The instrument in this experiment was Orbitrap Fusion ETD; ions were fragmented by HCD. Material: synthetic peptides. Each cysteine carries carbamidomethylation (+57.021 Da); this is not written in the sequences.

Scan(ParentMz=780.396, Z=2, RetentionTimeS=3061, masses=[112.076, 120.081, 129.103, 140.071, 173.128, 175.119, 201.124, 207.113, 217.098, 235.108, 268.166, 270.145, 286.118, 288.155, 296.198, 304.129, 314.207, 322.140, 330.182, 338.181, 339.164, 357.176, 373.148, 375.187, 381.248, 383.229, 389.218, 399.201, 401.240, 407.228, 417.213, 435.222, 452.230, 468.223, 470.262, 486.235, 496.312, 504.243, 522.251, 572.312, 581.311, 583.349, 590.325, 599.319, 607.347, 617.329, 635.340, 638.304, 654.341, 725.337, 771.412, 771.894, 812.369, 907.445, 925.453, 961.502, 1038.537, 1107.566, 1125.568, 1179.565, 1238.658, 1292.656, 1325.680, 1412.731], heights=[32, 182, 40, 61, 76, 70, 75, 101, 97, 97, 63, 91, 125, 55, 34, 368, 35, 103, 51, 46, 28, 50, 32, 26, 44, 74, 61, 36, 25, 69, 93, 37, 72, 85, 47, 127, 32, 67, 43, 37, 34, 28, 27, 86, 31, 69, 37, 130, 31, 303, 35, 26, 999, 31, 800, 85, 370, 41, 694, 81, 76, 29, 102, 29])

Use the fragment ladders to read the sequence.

With m/z 780.396 and charge 2+, the precursor has a neutral mass of 1558.777 Da.

y series from the C-terminal end, starting value H2O + H+ (19.018):
y1 175.119: +156.101 = R
y2 338.181: +163.062 = Y
y3 452.230: +114.049 = N
y4 638.304: +186.074 = W
y5 725.337: +87.033 = S
y6 812.369: +87.032 = S
y7 925.453: +113.084 = L/I
y8 1038.537: +113.084 = L/I
y9 1125.568: +87.031 = S
y10 1238.658: +113.090 = L/I
y11 1325.680: +87.022 = S
Between the last y ion and the whole peptide (MH+): 234.10 = a mass that would fit A + Y, or F + S, or H + P

From a start of one proton (1.007), the b ions read from the N-terminal end:
b2 235.108: +234.101 = a mass that would fit A + Y, or F + S, or H + P
b3 322.140: +87.032 = S
b4 435.222: +113.082 = L/I
b5 522.251: +87.029 = S
b6 635.340: +113.089 = L/I

The steps fix <gap 234.101>SLSLLSSWNYR, where a mass stands for residues that they leave open. Leu and Ile weigh the same, so both are written L.

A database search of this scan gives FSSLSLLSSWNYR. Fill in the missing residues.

FS weighs 234.100, for the gap of 234.101.
Its calculated mass is 1558.778 Da, and the precursor gives 1558.777.

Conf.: 0.99
Fragment annotation: y6 (812.369), y7 (925.453), y9 (1125.568), y8 (1038.537), b3-H2O (304.129), y5 (725.337), immonium F (120.081), y4 (638.304), b3 (322.140), y11 (1325.680), a2 (207.113), b2 (235.108), b2-H2O (217.098), b4-H2O (417.213), int(SSL-H2O) (270.145), y10 (1238.658), int(SL-CO) (173.128), int(SL) (201.124), y3 (452.230), y1 (175.119), a4 (407.228), b6-H2O (617.329), b5-H2O (504.243), int(SSL) (288.155), y2 (338.181), b5 (522.251), y9-H2O (1107.566), b6 (635.340), b4 (435.222), int(LSL) (314.207), int(LSL-H2O) (296.198), y7-H2O (907.445), y11-H2O^2 (654.341), a6 (607.347), int(SSLS) (375.187), int(SLSL) (401.240)